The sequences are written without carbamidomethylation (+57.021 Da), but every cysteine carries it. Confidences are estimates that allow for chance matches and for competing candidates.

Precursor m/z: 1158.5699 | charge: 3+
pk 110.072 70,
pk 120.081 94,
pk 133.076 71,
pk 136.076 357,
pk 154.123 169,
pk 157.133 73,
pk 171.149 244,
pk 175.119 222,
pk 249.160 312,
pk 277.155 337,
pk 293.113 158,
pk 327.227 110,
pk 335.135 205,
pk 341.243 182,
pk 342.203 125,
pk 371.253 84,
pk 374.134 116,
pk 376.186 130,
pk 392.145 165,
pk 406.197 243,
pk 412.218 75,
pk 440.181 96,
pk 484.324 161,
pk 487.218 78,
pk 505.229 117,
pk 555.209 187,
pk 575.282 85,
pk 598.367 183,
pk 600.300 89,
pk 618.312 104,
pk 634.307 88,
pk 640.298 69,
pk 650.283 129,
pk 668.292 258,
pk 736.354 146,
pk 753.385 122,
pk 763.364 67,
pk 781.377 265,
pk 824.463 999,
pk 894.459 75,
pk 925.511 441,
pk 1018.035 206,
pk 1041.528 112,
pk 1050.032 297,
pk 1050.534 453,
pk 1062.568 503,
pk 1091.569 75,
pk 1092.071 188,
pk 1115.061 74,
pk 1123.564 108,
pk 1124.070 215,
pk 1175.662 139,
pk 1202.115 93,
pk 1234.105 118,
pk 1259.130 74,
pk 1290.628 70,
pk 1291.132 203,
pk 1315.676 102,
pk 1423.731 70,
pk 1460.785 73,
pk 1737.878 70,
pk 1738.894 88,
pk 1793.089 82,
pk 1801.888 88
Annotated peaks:
ion	m/z
y1	175.119
y4	484.324
y5	598.367
y7	824.463
y8	925.511
y9	1062.568
y10	1175.662
y12	1423.731
y15	1801.888
y18++	1050.032
y19++	1123.564
y22++	1290.628
b2	277.155
b3	406.197
b5	668.292
b6	781.377
b7	894.459
y13-CH4SO	1460.785
y18-CH4SO++	1018.035
y18-NH3++	1041.528
y19-CH4SO++	1091.569
y19-NH3++	1115.061
b5-H2O	650.283
b6-H2O	763.364
a2	249.160
a5	640.298
a6	753.385
YE internal	293.113
NGY internal	335.135
DLI internal	342.203
EFD-H2O internal	374.134
FDL internal	376.186
EFD internal	392.145
PTVN internal	412.218
YEF internal	440.181
EFDL internal	505.229
YEFD internal	555.209
PTVNY internal	575.282
immonium H	110.072
immonium F	120.081
immonium Y	136.076
y18++ 13C	1050.534
y19-CH4SO++ 13C	1092.071
y19++ 13C	1124.070
y22++ 13C	1291.132
Peptide call: LYEFDLINGYFPTVNYTTM[Oxidation]IHTPENPVIR [high]
Formula: C161H237N37O47S
Calculated monoisotopic mass: 3472.7013 Da
Matched intensity: 81%
Neutral mass: 3472.688 Da
Residues whose order the peaks leave open: L1-Y2, F4-D5, N8-Y10, P12-V14, N15-T17, T18-M19, P23-E24, P26-I28

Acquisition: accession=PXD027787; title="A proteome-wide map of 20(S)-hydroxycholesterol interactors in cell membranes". Organism(s): Mus musculus. Sample details: strain: NIH3T3; material: cell lysate; extract: biotinylated 20(S)-hydroxycholesterol probe pulldown. Proteolysis: trypsin. For these spectra the fragmentation method was HCD.